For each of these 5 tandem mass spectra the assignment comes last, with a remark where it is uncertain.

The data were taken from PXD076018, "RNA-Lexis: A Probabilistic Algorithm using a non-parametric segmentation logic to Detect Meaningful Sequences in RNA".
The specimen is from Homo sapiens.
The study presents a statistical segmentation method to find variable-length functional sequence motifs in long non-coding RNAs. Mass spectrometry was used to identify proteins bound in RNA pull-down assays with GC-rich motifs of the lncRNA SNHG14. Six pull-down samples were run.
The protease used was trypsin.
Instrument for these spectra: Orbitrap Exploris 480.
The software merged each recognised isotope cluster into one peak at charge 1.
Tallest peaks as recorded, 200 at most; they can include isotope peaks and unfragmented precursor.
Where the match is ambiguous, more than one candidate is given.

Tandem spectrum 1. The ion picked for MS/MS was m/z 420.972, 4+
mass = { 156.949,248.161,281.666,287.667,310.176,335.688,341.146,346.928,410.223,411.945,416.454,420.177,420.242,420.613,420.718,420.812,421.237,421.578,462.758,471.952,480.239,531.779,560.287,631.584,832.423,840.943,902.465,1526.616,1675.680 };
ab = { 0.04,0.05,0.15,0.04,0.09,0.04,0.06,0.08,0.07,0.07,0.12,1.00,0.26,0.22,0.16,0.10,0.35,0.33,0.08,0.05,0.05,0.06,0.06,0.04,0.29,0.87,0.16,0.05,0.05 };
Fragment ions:
precursor++: 840.943
y8+: 902.465
y5++: 281.666
b9++: 560.287
y2+: 248.161
Best hit: [+57.0215]-RPENPKPQDGKETK
Confidence: 0.25
Not ruled out: RPENPK[+57.0215]PQDGKETK - 0.10
The site of the modification is ambiguous.

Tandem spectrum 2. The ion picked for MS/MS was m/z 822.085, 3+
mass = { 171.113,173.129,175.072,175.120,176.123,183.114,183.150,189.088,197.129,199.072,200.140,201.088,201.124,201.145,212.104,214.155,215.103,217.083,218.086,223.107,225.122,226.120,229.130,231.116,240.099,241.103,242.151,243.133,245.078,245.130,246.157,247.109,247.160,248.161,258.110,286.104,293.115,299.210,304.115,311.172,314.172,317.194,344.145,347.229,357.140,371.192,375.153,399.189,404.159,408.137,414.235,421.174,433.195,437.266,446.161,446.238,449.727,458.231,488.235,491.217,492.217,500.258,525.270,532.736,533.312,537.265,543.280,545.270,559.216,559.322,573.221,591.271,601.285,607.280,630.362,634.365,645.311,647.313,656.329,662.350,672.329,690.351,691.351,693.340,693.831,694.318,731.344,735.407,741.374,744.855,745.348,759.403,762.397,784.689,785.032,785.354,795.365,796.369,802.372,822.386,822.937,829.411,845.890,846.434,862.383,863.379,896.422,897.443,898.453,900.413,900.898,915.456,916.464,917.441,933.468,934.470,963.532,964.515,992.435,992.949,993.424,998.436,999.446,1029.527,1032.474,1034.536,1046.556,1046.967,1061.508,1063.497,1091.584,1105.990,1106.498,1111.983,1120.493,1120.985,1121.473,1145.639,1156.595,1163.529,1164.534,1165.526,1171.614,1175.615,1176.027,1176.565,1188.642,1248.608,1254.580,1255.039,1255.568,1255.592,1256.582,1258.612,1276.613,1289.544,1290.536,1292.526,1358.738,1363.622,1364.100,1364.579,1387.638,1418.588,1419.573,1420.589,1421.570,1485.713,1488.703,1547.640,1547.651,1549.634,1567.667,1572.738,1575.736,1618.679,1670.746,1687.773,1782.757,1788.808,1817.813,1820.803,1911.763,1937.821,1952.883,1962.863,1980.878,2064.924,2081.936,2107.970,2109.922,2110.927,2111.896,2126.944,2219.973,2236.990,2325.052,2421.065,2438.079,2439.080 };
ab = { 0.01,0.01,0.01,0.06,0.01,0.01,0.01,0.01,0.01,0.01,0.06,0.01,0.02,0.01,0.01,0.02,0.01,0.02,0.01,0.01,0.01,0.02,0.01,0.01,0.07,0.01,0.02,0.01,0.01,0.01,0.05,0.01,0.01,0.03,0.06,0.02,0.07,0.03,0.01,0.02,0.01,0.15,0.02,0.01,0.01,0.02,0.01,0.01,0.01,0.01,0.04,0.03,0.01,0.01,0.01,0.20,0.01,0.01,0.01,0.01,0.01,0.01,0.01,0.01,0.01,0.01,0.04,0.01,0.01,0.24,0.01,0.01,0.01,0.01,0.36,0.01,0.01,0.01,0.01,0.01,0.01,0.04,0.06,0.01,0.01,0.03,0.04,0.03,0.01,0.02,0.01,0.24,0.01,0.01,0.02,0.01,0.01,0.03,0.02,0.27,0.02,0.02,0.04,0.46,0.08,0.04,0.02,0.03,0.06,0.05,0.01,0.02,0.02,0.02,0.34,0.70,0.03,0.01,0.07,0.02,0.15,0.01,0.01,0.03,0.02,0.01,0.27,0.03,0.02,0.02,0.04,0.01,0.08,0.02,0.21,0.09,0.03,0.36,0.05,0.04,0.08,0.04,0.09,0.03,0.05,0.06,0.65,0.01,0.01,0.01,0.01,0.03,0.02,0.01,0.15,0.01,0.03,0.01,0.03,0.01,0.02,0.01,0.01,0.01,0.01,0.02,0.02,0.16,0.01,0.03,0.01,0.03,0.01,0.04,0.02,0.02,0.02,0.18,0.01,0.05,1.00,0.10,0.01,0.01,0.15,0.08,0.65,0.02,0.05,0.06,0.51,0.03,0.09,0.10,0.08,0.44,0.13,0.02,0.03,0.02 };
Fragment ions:
y11+: 1188.642
b11+: 1276.613
b8+: 993.424
y11-NH3+: 1171.614
b9+: 1106.498
b7+: 862.383
y10+: 1091.584
b7+ isotope: 863.379
b6+: 731.344
b10+: 1163.529
y13+: 1358.738
y8+: 963.532
b2-H2O+: 226.120
b11-H2O+: 1258.612
b3+: 404.159
Best hit: KDC[+57.0215]EVVMMIGLPGAGKTTWVTK[+43.0058]
Confidence: 0.35

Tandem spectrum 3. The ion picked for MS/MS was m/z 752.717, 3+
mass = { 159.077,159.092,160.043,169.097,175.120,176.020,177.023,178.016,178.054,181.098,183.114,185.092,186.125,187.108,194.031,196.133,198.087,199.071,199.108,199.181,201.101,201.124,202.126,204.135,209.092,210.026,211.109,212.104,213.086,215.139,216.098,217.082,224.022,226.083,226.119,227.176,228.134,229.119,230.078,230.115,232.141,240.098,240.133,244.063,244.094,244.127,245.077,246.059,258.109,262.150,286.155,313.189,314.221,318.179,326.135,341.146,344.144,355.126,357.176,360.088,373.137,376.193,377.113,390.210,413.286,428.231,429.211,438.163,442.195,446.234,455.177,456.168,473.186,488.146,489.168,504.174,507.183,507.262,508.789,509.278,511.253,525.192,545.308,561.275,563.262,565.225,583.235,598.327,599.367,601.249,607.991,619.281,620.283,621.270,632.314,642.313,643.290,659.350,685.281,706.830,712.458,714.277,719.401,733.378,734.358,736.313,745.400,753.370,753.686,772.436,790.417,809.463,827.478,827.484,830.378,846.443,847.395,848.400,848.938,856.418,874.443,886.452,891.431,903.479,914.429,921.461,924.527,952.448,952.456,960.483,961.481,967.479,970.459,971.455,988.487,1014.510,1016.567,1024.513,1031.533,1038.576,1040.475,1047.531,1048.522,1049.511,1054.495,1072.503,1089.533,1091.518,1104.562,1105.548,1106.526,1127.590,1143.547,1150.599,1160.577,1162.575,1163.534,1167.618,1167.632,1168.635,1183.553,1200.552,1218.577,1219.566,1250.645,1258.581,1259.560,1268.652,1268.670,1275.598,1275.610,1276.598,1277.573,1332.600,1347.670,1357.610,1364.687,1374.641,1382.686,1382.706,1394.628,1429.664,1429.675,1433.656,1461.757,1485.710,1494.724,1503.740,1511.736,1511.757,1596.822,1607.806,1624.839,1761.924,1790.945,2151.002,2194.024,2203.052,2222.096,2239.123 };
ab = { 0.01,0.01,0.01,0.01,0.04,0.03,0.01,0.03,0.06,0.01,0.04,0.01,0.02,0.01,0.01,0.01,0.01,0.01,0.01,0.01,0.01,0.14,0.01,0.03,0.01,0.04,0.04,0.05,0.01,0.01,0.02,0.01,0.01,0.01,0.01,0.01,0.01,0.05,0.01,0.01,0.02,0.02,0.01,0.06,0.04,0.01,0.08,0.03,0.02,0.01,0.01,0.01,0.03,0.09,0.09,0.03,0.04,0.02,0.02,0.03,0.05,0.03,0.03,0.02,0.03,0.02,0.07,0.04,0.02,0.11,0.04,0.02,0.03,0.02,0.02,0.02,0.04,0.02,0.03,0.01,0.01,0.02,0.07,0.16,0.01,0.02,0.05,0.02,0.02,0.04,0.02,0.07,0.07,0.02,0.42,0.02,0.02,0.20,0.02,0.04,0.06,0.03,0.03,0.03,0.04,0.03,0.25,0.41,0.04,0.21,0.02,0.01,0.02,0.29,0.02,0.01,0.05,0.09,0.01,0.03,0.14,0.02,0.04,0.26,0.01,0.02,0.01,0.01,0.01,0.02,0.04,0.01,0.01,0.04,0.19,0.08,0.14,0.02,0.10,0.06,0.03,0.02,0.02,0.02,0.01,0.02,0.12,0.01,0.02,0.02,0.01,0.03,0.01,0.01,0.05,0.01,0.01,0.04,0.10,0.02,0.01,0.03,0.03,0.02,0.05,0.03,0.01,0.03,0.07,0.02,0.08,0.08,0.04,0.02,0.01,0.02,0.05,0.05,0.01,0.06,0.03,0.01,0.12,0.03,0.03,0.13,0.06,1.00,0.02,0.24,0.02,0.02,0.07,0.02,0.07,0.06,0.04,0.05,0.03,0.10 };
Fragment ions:
y6+: 632.314
b6+: 827.484
y7+: 745.400
b12+: 1511.757
y9+: 988.487
y5+: 561.275
y8+: 874.443
y10+: 1089.533
y13+: 1429.675
y8-NH3++: 429.211
b13+: 1624.839
b10+: 1268.670
b5+: 712.458
b12-NH3+: 1494.724
b11+: 1382.706
b8+: 1038.576
b10-H2O+: 1250.645
b11-H2O+: 1364.687
y13-NH3++: 706.830
y9-NH3+: 971.455
b9+: 1167.618
y1+: 175.120
int. PNE: 341.146
b3+: 413.286
y3+: 376.193
y11+: 1218.577
b2+: 314.221
y10-NH3+: 1072.503
int. NEI: 357.176
b13-NH3+: 1607.806
int. PNETNE: 685.281
int. PNET: 442.195
b1+: 186.125
b4+: 599.367
Imm-W: 159.092
b6-H2O+: 809.463
y2+: 262.150
b9-NH3+: 1150.599
b7+: 924.527
Best hit: [+57.0215]-KKVWLDPNETNEIANANSR
Confidence: 0.50
Not ruled out: KK[+57.0215]VWLDPNETNEIANANSR - 0.10; K[+57.0215]KVWLDPNETNEIANANSR - 0.10
The site of the modification is ambiguous.

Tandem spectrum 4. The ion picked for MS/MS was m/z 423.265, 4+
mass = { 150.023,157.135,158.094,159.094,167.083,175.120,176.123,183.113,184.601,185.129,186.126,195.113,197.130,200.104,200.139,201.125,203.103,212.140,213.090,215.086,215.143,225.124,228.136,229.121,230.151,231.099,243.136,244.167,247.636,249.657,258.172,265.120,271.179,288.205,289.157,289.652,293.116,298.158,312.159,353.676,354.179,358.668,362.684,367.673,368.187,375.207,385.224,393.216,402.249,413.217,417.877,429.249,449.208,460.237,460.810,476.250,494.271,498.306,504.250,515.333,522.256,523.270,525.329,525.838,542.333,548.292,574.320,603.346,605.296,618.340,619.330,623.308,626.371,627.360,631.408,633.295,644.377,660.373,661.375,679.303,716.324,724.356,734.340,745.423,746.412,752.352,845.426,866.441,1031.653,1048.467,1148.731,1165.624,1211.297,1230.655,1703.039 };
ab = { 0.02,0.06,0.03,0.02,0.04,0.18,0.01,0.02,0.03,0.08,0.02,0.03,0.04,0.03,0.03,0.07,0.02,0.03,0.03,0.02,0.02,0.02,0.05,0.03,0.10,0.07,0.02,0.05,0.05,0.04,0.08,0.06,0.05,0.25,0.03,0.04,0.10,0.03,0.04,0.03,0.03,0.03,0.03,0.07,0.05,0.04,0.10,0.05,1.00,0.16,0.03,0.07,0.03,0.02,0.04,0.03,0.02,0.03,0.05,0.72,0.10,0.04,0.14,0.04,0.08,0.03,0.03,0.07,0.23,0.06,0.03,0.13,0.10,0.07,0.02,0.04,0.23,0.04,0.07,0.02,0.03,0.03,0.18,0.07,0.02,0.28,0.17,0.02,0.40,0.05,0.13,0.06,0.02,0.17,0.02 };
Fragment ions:
y8-H2O+: 1031.653
y8++: 525.329
y9+: 1148.731
b5+: 542.333
b4+: 429.249
y2+: 244.167
y7++: 460.810
y10++: 631.408
Best hit: KQTALVELLKHK[+57.0215]PK
Confidence: 0.20
Not ruled out: KQTALVELLK[+57.0215]HKPK - 0.10; KQTALVELLKH[+57.0215]KPK - 0.10
The site of the modification is ambiguous.

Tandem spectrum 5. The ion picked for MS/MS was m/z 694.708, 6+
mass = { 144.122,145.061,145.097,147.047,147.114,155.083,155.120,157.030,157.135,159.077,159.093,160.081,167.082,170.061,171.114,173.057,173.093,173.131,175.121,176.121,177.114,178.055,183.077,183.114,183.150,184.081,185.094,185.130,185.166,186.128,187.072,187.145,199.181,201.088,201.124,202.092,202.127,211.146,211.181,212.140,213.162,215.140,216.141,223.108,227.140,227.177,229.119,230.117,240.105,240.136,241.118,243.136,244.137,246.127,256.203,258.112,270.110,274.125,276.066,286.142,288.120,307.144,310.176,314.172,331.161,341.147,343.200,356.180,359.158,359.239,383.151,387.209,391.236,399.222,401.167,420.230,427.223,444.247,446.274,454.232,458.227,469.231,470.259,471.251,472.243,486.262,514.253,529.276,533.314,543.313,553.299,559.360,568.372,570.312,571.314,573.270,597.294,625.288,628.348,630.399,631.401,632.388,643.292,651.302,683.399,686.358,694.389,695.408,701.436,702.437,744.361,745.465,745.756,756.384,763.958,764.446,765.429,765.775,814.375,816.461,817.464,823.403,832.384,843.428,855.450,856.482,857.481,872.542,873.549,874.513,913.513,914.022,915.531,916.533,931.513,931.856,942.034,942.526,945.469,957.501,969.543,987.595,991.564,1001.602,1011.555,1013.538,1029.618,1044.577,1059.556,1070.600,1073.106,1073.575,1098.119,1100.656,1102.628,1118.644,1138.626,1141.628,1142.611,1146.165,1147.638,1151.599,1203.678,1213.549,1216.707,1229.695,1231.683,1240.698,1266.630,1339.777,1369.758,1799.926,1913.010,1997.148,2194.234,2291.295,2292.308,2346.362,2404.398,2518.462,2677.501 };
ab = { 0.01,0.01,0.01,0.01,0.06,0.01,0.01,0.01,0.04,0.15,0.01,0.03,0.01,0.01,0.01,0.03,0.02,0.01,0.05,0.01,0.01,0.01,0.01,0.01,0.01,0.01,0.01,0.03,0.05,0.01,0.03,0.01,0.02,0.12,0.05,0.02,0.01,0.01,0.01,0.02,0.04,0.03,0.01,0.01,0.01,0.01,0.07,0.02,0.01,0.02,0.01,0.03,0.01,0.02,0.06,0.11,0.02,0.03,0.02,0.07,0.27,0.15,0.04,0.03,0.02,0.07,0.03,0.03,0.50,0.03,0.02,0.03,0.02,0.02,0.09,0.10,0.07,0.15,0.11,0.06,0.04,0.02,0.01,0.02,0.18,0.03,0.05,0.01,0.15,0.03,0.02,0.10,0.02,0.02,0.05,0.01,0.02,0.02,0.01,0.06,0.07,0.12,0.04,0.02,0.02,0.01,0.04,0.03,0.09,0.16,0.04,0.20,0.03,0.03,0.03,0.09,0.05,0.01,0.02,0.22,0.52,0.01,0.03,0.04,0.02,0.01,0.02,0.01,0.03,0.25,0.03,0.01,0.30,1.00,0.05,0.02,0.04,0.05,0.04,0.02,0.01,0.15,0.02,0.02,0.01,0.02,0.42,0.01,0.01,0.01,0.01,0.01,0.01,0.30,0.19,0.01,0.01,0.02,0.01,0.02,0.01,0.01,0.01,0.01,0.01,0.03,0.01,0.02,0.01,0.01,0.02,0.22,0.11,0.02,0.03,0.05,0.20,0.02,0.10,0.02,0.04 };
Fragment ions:
y20+: 2404.398
y19+++: 764.446
y1+: 147.114
y6+: 765.429
y19+: 2291.295
y23+++: 931.513
y2+: 310.176
b10+: 945.469
y22+: 2677.501
y12++: 763.958
y18+: 2194.234
b9+: 832.384
b9-H2O+: 814.375
y3-H2O+: 391.236
y19++: 1146.165
b14++: 686.358
b6+: 573.270
Best hit: KDGNASGTTLLEALDC[+57.0215]ILPPTRPTDK[+57.0215]PLRLPLQDVYK
Confidence: 0.30